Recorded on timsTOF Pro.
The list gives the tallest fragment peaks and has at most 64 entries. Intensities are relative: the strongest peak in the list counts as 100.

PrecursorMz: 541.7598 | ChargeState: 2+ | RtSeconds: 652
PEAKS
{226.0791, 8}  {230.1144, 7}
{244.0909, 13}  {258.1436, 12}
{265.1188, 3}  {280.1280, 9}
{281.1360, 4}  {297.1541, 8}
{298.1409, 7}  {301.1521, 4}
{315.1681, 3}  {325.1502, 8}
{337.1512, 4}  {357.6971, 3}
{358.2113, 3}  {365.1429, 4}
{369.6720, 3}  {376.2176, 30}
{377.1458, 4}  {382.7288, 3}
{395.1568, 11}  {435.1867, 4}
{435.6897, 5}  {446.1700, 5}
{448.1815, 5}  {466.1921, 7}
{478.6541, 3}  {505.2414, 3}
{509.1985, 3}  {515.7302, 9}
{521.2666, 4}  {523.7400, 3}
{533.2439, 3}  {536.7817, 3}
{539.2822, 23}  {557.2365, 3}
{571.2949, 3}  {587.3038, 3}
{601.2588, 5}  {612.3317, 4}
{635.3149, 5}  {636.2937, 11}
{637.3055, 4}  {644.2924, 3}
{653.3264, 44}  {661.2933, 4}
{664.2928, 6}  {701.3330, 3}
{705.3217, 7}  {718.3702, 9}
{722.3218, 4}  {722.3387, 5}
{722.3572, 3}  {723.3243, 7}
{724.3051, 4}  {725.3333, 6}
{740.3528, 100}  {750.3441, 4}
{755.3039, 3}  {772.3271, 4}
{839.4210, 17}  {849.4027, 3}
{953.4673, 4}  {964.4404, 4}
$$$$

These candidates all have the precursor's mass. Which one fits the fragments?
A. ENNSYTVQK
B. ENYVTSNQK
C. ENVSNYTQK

Answer: C

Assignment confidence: 99%
Explained peaks: 226.0791 b2-H2O, 230.1144 int TQ, 244.0909 b2, 258.1436 y2-NH3, 265.1188 int YT, 301.1521 int NVS, 315.1681 a3, 325.1502 b3-H2O, 358.2113 y3-H2O, 365.1429 int SNY, 376.2176 y3, 466.1921 int SNYT, 521.2666 y4-H2O, 533.2439 precursor-NH3++, 539.2822 y4, 635.3149 y5-H2O, 636.2937 y5-NH3, 653.3264 y5, 722.3387 y6-H2O, 723.3243 y6-NH3, 740.3528 y6, 839.4210 y7, 953.4673 y8